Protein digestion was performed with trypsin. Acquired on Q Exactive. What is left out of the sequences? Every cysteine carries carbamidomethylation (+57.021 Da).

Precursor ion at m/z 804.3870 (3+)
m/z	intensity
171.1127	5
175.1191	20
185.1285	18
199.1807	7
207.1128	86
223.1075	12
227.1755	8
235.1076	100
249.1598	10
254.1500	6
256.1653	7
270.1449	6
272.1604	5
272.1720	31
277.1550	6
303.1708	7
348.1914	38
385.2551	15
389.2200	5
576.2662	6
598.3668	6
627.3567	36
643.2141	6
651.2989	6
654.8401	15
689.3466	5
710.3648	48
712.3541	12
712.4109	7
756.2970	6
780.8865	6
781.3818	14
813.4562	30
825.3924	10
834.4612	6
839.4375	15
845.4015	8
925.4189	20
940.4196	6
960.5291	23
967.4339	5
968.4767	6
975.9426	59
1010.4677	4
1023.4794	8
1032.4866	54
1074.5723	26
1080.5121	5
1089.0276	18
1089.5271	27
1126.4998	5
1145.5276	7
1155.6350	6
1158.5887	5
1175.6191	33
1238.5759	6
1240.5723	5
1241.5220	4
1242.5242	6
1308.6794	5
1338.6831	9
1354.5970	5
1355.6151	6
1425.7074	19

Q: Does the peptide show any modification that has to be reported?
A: No, none.

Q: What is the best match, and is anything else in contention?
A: AYILTCEHDVLRDDGLMYAR (confidence 0.99)

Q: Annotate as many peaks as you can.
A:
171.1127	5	int. GL
175.1191	20	y1
185.1285	18	unknown
199.1807	7	int. IL-CO
207.1128	86	a2
223.1075	12	unknown
227.1755	8	int. IL
235.1076	100	b2
249.1598	10	int. YI-CO
254.1500	6	unknown
256.1653	7	unknown
270.1449	6	unknown
272.1604	5	unknown
272.1720	31	unknown
277.1550	6	int. YI
303.1708	7	unknown
348.1914	38	b3
385.2551	15	unknown
389.2200	5	unknown
576.2662	6	unknown
598.3668	6	unknown
627.3567	36	unknown
643.2141	6	unknown
651.2989	6	unknown
654.8401	15	y11++
689.3466	5	unknown
710.3648	48	y6
712.3541	12	y12++
712.4109	7	unknown
756.2970	6	unknown
780.8865	6	y13++
781.3818	14	unknown
813.4562	30	unknown
825.3924	10	y7
834.4612	6	unknown
839.4375	15	unknown
845.4015	8	y14++
925.4189	20	y15++
940.4196	6	y8
960.5291	23	unknown
967.4339	5	y16-NH3++
968.4767	6	unknown
975.9426	59	y16++
1010.4677	4	unknown
1023.4794	8	y17-H2O++
1032.4866	54	y17++
1074.5723	26	unknown
1080.5121	5	y18-NH3++
1089.0276	18	y18++
1089.5271	27	y18++ iso1
1126.4998	5	unknown
1145.5276	7	unknown
1155.6350	6	unknown
1158.5887	5	unknown
1175.6191	33	unknown
1238.5759	6	unknown
1240.5723	5	unknown
1241.5220	4	unknown
1242.5242	6	unknown
1308.6794	5	y11
1338.6831	9	unknown
1354.5970	5	unknown
1355.6151	6	unknown
1425.7074	19	unknown

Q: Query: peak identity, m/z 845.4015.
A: The annotation at m/z 845.4015 is y14++, which stands for the last 14 residues (EHDVLRDDGLMYAR), charge 2+.